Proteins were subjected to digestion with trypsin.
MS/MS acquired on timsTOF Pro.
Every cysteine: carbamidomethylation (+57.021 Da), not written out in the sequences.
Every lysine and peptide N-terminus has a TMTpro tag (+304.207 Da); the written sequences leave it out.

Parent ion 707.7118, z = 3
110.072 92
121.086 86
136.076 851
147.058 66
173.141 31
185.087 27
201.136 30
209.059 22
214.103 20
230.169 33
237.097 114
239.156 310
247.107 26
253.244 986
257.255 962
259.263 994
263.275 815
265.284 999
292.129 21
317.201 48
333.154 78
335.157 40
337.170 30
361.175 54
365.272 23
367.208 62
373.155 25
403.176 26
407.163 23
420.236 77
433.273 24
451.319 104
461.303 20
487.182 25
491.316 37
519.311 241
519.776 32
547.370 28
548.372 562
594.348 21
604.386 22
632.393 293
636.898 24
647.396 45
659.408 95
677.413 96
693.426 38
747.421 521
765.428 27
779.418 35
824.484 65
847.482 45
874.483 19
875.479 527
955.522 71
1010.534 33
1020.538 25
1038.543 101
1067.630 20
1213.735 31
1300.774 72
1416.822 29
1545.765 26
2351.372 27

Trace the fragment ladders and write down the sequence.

The precursor at m/z 707.7118, charge 3+, has a neutral mass of 2120.114 Da.

Reading the y ions from the C-terminus, with water plus a proton (19.018) as the start:
y1 451.319: +432.301 = K(+304.21)
y2 548.372: +97.053 = P
y3 677.413: +129.041 = E
y4 824.484: +147.071 = F
y5 955.522: +131.038 = M
End of the y ladder to MH+: 1165.60 = residues not identified by this step

The b series goes from the N-terminus, and its starting value is a proton (1.007):
b1 420.236: +419.229 = D with the terminal +304.21
b2 519.311: +99.075 = V
b3 632.393: +113.082 = L/I
b4 747.421: +115.028 = D
b5 875.479: +128.058 = Q
b6 1038.543: +163.064 = Y

Between the cleavages of b 1038.543 and y 955.522, by the precursor mass: 128.06 = Q

The peptide in the match is DVLDQYQMFEPK, at 2120.111 Da by calculation. The steps do not tell L from I, so the letters chosen there are not shown by the ladders.

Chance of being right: 0.99
Ions assigned: imm Y (136.076), b1+ (420.236), y1+ (451.319), a2+ (491.316), b2+ (519.311), y2+ (548.372), b3+ (632.393), y3-H2O+ (659.408), y3+ (677.413), b4+ (747.421), y4+ (824.484), a5+ (847.482), b5+ (875.479), y5+ (955.522), b6-H2O+ (1020.538), b6+ (1038.543)